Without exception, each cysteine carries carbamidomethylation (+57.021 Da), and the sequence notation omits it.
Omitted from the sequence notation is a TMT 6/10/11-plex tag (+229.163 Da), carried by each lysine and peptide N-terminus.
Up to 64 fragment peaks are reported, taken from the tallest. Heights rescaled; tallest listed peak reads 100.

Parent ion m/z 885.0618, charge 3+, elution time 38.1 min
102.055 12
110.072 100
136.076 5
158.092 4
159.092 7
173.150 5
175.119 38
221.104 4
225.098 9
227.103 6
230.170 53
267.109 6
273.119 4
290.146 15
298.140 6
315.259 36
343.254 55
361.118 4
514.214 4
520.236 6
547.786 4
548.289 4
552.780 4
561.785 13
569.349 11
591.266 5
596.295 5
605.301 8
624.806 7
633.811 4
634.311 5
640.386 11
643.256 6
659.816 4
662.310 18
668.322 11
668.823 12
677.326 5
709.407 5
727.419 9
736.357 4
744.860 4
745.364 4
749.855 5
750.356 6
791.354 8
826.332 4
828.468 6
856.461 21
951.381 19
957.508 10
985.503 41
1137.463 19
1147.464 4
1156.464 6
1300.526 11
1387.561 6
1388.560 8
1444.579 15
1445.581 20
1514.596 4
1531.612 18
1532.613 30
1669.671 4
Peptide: IPEASEEHSGSYWCEAATEDR
Match confidence: 0.99
Other candidates: none close
Cleavages seen: 17 of 20
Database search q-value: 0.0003
Order not fixed by the main ion series: P2-E3, T18-E19
Marked peaks: 175.119 = y1, 290.146 = y2, 520.236 = y4, 662.310 = y6, 791.354 = y7, 951.381 = y8, 1137.463 = y9, 1300.526 = y10, 1387.561 = y11, 1444.579 = y12, 1531.612 = y13, 343.254 = b1, 569.349 = b3, 640.386 = b4, 727.419 = b5, 856.461 = b6, 985.503 = b7, 561.785 = b8++, 605.301 = b9++, 633.811 = b10++, 677.326 = b11++, 158.092 = y1-NH3, 273.119 = y2-NH3, 1514.596 = y13-NH3, 826.332 = y14-NH3++, 709.407 = b5-H2O, 552.780 = b8-H2O++, 596.295 = b9-H2O++, 624.806 = b10-H2O++, 668.322 = b11-H2O++, 749.855 = b12-H2O++, 315.259 = a1, 828.468 = a6, 957.508 = a7, 225.098 = internal-HS, 227.103 = internal-PE, 267.109 = internal-EH, 298.140 = internal-PEA, 361.118 = internal-CEA, 514.214 = internal-PEASE, 643.256 = internal-PEASEE, 102.055 = imm. E, 110.072 = imm. H, 136.076 = imm. Y, 159.092 = imm. W, 230.170 = cleaved tag, 634.311 = b10++ isotope, 668.823 = b11-H2O++ isotope, 750.356 = b12-H2O++ isotope, 1388.560 = y11 isotope, 1445.581 = y12 isotope, 1532.613 = y13 isotope

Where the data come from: The sample comes from Rattus norvegicus. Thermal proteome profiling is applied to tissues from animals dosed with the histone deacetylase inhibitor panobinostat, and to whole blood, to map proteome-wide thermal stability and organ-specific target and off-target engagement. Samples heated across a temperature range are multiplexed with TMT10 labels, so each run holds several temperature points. The digest was prepared with trypsin. MS/MS on Q Exactive, fragmentation by HCD.